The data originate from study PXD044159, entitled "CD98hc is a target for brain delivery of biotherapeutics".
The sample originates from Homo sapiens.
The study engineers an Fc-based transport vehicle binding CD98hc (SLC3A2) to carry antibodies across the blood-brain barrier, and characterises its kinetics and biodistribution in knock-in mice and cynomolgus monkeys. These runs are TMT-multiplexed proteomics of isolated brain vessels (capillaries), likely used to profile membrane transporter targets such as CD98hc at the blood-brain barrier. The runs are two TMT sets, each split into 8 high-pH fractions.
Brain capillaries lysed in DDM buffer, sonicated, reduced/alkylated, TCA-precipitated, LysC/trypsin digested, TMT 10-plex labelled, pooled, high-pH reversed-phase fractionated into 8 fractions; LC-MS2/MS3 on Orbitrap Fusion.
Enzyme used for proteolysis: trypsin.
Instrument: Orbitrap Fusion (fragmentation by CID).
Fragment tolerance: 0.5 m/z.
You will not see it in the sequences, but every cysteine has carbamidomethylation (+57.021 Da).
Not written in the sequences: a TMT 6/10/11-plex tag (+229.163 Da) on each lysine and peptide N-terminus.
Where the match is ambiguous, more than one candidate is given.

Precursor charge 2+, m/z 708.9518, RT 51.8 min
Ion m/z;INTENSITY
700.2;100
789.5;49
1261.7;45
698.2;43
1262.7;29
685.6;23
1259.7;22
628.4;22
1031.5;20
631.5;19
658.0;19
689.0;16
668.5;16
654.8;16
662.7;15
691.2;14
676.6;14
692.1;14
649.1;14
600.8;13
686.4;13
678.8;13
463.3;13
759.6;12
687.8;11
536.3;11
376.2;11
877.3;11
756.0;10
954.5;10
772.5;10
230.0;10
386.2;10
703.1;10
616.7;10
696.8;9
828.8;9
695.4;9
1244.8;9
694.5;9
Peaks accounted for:
y1 +K: 376.2
y2 +S: 463.3
y5 +NIV: 789.5
y7 +LE: 1031.5
b1 +R: 386.2
b3 +LE: 628.4
b6 +NIV: 954.5
y5-NH3: 772.5
precursor-H2O²⁺: 700.2
Candidates, best first: {"RLENIVSK": "90%"}
Modified residues: only the fixed ones; Calculated monoisotopic mass: 1415.8866 Da; Precursor mass error: +1.7 ppm; Matched intensity: 33%; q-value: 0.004; Protein match: Nostrin (NOSTRIN, Q8IVI9); Organism: Homo sapiens; Measured neutral mass: 1415.889 Da; Order not shown by the fragments: L2-E3, N4-V6